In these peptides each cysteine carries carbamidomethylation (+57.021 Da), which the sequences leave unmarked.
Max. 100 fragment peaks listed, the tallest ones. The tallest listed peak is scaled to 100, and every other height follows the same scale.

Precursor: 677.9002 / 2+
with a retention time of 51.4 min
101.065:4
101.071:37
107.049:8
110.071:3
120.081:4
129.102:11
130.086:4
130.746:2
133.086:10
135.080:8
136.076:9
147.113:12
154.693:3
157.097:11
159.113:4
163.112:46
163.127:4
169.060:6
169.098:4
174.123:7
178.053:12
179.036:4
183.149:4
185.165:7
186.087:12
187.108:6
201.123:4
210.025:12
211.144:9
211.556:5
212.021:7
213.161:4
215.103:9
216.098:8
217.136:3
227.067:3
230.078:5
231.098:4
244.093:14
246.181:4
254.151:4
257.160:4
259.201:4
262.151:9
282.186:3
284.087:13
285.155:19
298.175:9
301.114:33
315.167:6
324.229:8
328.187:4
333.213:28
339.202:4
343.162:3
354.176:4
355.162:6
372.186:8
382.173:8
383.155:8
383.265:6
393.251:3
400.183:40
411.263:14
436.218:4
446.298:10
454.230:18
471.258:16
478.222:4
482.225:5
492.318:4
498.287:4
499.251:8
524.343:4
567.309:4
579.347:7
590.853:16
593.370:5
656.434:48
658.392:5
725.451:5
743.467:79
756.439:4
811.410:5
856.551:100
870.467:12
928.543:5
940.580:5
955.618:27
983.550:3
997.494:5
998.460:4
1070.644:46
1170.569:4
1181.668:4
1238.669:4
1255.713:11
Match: VGQDVISPLISVK
Confidence: confident
Other contenders: none
Formula: C61H107N15O19
Error: -0.7 ppm
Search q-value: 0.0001
Precursor neutral mass: 1353.786 Da
What each peak is:
147.11	y1
246.18	y2
333.21	y3
446.30	y4
656.43	y6
743.47	y7
856.55	y8
955.62	y9
1070.64	y10
157.10	b2
285.16	b3
400.18	b4
499.25	b5
130.09	y1-17
725.45	y7-18
1181.67	y11-17
590.85	y11-18^2
382.17	b4-18
383.16	b4-17
482.23	b5-17
129.10	a2
257.16	a3
372.19	a4
471.26	a5
159.11	internal SV-28
169.10	internal SV-18
183.15	internal PL-28
185.17	internal VI-28
186.09	internal GQ
187.11	internal SV
201.12	internal IS
211.14	internal PL
213.16	internal VI
215.10	internal DV
216.10	internal QD-28
244.09	internal QD
298.18	internal ISP
301.11	internal GQD
324.23	internal PLI
328.19	internal DVI
343.16	internal QDV
411.26	internal ISPL
101.07	imm Q

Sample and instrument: The peptides result from digestion with trypsin. The fragmentation method was HCD, and the measurements were made on Q Exactive.